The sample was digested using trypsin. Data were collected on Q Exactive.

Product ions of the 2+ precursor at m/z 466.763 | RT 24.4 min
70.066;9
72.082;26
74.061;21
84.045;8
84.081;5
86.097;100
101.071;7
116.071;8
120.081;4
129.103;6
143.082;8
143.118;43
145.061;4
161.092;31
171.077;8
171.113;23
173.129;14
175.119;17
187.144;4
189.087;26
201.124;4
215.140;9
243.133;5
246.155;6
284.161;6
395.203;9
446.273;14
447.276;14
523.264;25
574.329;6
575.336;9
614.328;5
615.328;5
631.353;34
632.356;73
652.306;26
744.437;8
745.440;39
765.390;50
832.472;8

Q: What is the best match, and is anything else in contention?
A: TSLGQSIAR
Certainty: 0.99
Other possibilities: -

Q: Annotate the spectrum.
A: 74.061 is a1, 84.045 is imm. Q-NH3, 86.097 is imm. L/I, 101.071 is imm. Q, 161.092 is a2, 171.077 is b2-H2O, 175.119 is y1, 189.087 is b2, 246.155 is y2, 284.161 is b3-H2O, 446.273 is y4, 574.329 is y5, 614.328 is y6-NH3, 631.353 is y6, 744.437 is y7

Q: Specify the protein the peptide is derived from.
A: Lon protease (lon, A0AA88Z565, Burkholderia cepacia), residues 365 to 373 (not unique: other genes encoding it, 1).

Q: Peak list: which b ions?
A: b2.

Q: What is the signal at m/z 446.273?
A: mz=446.273; ion=y4; description=the last 4 residues (SIAR), charge 1+